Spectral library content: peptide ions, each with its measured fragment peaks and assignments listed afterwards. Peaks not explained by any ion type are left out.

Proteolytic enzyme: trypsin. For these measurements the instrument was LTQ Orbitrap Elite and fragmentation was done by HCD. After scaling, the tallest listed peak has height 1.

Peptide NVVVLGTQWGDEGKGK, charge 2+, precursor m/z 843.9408
```text
129.103 (0.19) = y1-H2O
186.124 (0.40) = a2
204.135 (0.15) = y2
214.119 (0.65) = b2
313.186 (0.91) = b3
412.257 (0.40) = b4
518.297 (0.17) = y5
525.336 (0.12) = b5
687.853 (0.25) = y13²⁺
690.339 (0.17) = y7
737.393 (0.16) = y14²⁺
835.416 (0.32) = prec-NH3²⁺
876.422 (0.24) = y8
986.461 (0.11) = y9-H2O
1105.536 (0.18) = y10
1144.527 (0.11) = y11-H2O
1162.555 (1.00) = y11
1275.628 (0.54) = y12
1374.706 (0.37) = y13
1473.768 (0.18) = y14
```
ID confidence: secure